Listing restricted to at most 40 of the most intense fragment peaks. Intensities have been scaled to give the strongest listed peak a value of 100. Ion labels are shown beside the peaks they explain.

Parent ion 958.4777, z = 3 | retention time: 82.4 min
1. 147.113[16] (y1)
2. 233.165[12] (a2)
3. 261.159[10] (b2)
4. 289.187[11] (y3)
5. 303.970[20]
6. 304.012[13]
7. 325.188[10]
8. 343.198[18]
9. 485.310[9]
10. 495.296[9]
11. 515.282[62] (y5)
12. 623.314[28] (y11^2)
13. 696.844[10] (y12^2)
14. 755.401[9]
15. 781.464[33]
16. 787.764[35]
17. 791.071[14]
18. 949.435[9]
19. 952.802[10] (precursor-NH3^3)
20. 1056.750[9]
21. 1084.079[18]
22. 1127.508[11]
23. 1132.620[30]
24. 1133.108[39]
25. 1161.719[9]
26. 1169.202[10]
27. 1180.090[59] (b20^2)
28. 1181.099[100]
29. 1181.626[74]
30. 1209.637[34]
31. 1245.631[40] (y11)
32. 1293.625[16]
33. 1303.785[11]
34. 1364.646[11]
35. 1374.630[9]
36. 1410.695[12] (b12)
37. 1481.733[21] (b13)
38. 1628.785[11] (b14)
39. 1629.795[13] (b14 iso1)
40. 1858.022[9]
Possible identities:
1) FIEDARVLYSSEAFPTNFRDPEAAK, strong, 90%
Modifications: none; Mass error: +2.8 ppm; Share of listed intensity explained: 36%; Precursor neutral mass: 2872.411 Da; Order taken from the database: F1-I2, E3-E12, P15-D20, P21-E22

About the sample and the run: The sample comes from Bos taurus. Recorded for this sample: material: testes parenchyma. The digest was prepared with trypsin. Instrument used: Q Exactive. Fragmentation used: HCD.